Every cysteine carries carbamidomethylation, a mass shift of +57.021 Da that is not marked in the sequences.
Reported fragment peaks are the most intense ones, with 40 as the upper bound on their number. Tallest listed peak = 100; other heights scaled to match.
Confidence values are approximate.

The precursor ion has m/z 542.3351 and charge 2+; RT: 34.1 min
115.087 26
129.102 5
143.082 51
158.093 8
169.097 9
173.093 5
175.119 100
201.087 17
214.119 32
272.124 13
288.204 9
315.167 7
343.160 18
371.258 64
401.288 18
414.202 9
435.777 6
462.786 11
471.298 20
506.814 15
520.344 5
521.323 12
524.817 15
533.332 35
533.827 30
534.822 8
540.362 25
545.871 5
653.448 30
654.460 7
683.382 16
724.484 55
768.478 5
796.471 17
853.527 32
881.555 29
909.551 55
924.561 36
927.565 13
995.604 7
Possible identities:
1. AAAEALRLLR	99%
Modifications: none
Molecular formula: C47H86N16O13
Precursor mass error: -0.4 ppm
Neutral mass: 1082.656 Da
Stretches of unproven order: L6-R7
Annotated peaks: {"a2": 115.087, "b2": 143.082, "y1-NH3": 158.093, "internal AE-CO": 173.093, "y1": 175.119, "internal AE": 201.087, "b3": 214.119, "internal AAE": 272.124, "y2": 288.204, "a4": 315.167, "b4": 343.160, "y6++": 371.258, "y3": 401.288, "b5": 414.202, "y7++": 435.777, "y8-NH3++": 462.786, "y8++": 471.298, "y9++": 506.814, "parent-H2O++": 533.332, "parent-NH3++": 533.827, "y4-NH3": 540.362, "y5-NH3": 653.448, "b7": 683.382, "y6-NH3": 724.484, "a8": 768.478, "b8": 796.471, "y7-NH3": 853.527, "a9": 881.555, "b9": 909.551, "y8-NH3": 924.561, "y9-NH3": 995.604}

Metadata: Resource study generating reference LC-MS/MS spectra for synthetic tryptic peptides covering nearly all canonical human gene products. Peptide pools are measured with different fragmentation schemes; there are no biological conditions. Conditions of this sample: run type: standard. The technique used to fragment the peptides was HCD. Sample: chemically synthesised peptides.